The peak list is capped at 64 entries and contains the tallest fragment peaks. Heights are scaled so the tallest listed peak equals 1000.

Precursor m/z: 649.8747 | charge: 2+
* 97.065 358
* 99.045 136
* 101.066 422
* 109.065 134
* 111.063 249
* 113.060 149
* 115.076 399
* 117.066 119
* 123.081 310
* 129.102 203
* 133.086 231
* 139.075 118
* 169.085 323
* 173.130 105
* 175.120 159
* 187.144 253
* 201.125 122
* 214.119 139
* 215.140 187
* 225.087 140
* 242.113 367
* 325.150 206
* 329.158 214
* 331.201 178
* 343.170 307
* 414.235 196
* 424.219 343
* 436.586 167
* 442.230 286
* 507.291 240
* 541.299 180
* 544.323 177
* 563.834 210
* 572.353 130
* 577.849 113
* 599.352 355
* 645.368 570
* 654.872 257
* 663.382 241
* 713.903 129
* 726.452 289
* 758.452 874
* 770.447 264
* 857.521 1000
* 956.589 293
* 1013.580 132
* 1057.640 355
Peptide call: (+57.02)-SPTVVITAQAVR
Chance of being right: 50%
Neutral mass: 1297.735 Da
Interpreted peaks: 175.120 y1 +R, 544.323 y5, 645.368 y6 +T, 758.452 y7 +I, 857.521 y8 +V, 956.589 y9 +V, 1057.640 y10 +T, 577.849 y11²⁺ +P, 242.113 b2 +(+57.02)-SP, 442.230 b4 +TV, 541.299 b5 +V, 325.150 b3-H2O, 424.219 b4-H2O, 117.066 a1, 214.119 a2, 414.235 a4, 173.130 int TV-CO, 187.144 int IT-CO, 201.125 int TV, 215.140 int IT

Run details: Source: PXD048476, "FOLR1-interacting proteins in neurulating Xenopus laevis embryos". The origin of the sample is Xenopus laevis. The digestion used trypsin. Spectra were acquired on Q Exactive.